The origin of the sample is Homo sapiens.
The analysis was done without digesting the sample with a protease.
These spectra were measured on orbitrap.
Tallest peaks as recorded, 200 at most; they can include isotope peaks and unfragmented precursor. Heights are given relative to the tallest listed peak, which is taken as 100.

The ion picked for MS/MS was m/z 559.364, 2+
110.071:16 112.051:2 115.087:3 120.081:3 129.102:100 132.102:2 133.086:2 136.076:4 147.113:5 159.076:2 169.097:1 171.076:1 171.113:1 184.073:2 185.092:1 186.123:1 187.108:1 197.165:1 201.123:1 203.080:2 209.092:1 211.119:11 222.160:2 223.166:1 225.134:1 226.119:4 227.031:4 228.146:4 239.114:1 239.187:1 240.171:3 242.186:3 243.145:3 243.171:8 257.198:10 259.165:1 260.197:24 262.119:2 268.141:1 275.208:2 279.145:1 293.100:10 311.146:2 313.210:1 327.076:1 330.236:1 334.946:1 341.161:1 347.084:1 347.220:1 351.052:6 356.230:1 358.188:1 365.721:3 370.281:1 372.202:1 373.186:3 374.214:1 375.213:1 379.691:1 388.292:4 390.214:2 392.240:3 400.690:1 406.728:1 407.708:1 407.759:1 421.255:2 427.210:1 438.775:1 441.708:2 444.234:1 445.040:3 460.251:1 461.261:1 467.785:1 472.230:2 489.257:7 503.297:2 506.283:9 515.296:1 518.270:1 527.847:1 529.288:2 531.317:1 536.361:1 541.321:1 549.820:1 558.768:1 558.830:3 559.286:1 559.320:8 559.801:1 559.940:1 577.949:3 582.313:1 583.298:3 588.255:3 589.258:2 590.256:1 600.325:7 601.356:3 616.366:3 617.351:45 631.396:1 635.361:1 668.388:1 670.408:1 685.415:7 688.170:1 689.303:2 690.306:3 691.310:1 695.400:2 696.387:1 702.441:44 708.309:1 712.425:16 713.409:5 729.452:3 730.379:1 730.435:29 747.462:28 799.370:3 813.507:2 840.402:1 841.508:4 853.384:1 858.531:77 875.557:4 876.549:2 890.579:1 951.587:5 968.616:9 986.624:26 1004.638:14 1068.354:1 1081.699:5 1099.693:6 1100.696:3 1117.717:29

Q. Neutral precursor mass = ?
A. 1116.713 Da. Working: subtract the proton mass 1.00728 from the m/z, then multiply by 2.

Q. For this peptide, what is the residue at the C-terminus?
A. It is leucine or isoleucine (L/I).

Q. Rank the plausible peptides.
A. ARFNKIKKL
Match probability: 0.99

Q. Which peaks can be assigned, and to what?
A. immonium F at 120.081 | y1 at 132.102 | b2-NH3 at 211.119 | b2 at 228.146 | y2-H2O at 242.186 | NK internal at 243.145 | y2-NH3 at 243.171 | KK internal at 257.198 | y2 at 260.197 | FN internal at 262.119 | a3 at 347.220 | NKI internal at 356.230 | b3-NH3 at 358.188 | b6 2+ at 365.721 | y3-H2O at 370.281 | b3 at 375.213 | y3 at 388.292 | FNK internal at 390.214 | b7-NH3 2+ at 421.255 | a4 at 461.261 | b4-NH3 at 472.230 | b4 at 489.257 | FNKI internal at 503.297 | b5-NH3 at 600.325 | b5 at 617.351 | a6 at 702.441 | b6-H2O at 712.425 | b6-NH3 at 713.409 | b6 at 730.435 | b7-NH3 at 841.508 | b7 at 858.531 | y7 at 890.579 | b8-H2O at 968.616 | b8 at 986.624 | precursor at 1117.717

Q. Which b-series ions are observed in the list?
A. b2, b3, b4, b5, b6, b7 and b8.

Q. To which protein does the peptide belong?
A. Mimecan (OGN, P20774), residues 126 to 134.

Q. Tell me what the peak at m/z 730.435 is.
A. The peak at m/z 730.435 comes from b6, that is, the first 6 residues (ARFNKI), charge 1+.